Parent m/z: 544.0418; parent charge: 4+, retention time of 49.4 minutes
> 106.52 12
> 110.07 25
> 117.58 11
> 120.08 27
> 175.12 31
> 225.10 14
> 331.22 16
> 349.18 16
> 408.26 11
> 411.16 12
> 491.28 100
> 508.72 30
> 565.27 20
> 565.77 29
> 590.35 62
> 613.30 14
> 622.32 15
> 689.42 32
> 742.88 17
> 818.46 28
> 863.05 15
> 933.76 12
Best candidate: [TMTpro]-ADVVELLLSHADC[Carbamidomethyl]DRR
Posterior probability: 99%
Alternative assignments: n/a
PTMs: a TMTpro tag on the N-terminus and carbamidomethylation on C13
Elemental formula: C85[13C]7H154N26[15N]2O30S
Matched intensity: 71%
Cleavages seen: 8 of 15
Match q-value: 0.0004
Protein: Protein fem-1 homolog B (Fem1b, Q9Z2G0)
Organism: Mus musculus
Stretches of unproven order: A1-D2, S9-D14
Peak annotations: 110.07 H immonium, 175.12 y1, 225.10 internal-SH, 331.22 y2, 411.16 internal-SHAD, 491.28 b2, 508.72 y8²⁺, 565.27 y9²⁺, 590.35 b3, 689.42 b4, 742.88 y12²⁺, 818.46 b5

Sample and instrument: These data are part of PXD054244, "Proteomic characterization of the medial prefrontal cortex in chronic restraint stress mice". Sample organism: Mus musculus. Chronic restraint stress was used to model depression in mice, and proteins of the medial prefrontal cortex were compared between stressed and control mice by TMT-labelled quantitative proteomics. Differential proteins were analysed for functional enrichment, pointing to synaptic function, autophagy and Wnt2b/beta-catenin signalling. Proteolytic enzyme: trypsin. For these measurements the instrument was Orbitrap Fusion Lumos.